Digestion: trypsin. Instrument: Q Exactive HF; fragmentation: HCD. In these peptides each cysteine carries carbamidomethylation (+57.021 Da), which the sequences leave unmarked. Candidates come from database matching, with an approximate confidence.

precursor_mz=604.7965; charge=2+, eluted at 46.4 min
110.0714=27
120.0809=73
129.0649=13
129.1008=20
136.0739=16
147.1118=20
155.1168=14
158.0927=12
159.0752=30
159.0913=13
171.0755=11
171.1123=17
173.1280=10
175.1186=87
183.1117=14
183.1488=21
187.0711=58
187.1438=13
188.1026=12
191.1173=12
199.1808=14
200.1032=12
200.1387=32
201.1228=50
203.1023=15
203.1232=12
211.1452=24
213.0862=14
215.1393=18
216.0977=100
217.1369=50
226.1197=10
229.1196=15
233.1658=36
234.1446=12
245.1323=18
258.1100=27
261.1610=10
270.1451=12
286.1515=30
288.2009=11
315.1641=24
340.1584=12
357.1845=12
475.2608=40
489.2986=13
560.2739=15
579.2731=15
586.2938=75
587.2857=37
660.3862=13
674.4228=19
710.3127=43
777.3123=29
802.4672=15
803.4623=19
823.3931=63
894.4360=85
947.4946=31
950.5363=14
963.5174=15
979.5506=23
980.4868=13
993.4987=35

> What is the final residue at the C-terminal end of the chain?
R, arginine.

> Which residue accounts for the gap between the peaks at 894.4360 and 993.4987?
A residue mass of 99.0684, that of valine (V), matches the observed gap of 99.0627.

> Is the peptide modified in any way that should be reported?
No, there is none to report.

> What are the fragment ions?
175.1186  y1
288.2009  y2
579.2731  y4
710.3127  y5
823.3931  y6
894.4360  y7
993.4987  y8
216.0977  b2
315.1641  b3
158.0927  y1-17
188.1026  a2

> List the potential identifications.
TNVALMCMLR [0.99]

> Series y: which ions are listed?
y1, y2, y4, y5, y6, y7 and y8.

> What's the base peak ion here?
That peak, m/z 216.0977, is b2: the first 2 residues (TN), charge 1+.

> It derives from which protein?
U5 small nuclear ribonucleoprotein 200 kDa helicase (SNRNP200, E1BH78), residues 510 to 519.